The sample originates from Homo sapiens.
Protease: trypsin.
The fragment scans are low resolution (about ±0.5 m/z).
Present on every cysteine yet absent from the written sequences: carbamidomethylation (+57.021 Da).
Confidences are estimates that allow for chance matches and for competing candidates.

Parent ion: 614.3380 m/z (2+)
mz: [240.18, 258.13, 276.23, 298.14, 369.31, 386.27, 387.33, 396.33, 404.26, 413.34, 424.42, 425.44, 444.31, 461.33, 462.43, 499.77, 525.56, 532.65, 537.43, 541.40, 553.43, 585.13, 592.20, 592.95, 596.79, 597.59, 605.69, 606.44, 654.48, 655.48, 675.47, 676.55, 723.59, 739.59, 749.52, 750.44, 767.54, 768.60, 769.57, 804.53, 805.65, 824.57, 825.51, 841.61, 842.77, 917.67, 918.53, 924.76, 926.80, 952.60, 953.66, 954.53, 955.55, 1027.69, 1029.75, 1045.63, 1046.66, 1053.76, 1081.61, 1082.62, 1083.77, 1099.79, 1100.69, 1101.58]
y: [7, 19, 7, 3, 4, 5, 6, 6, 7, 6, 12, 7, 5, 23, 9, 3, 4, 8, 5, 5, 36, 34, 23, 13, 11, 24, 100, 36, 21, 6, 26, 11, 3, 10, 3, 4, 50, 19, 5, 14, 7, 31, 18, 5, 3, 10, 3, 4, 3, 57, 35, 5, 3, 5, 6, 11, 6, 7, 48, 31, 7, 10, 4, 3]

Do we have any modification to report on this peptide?
Yes, the peptide is modified: an acetaldehyde adduct on the N-terminus.

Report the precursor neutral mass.
With 1.00728 as the proton mass, (m/z − 1.00728) × 2 = 1226.661 Da.

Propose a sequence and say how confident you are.
* [+26.0157]-RQLETLGQEK, good

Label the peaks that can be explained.
  605.69 precursor-H2O^2+
  952.60 b8
  767.54 b6
  1081.61 b9
  553.43 b4
  953.66 b8 isotope
  824.57 b7
  1082.62 b9 isotope
  675.47 y6
  461.33 y4
  654.48 b5
  768.60 b6 isotope
  825.51 b7 isotope
  804.53 y7
  424.42 b3
  1045.63 y9
  676.55 y6 isotope
  739.59 a6
  917.67 y8
  462.43 y4 isotope
  276.23 y2
  805.65 y7 isotope
  404.26 y3
  396.33 a3
  1046.66 y9 isotope
  387.33 y3-NH3
  655.48 b5 isotope
  386.27 y3-H2O
  444.31 y4-NH3
  1027.69 y9-H2O
  750.44 b6-NH3
  525.56 a4
  918.53 y8 isotope
  749.52 b6-H2O

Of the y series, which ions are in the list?
y2, y3, y4, y6, y7, y8 and y9.

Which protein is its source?
Keratin, type II cytoskeletal 8 (KRT8, P05787), residues 149 to 158.

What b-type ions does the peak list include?
b3, b4, b5, b6, b7, b8 and b9.

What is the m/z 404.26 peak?
Identity of m/z 404.26: y3 - the last 3 residues (QEK), charge 1+.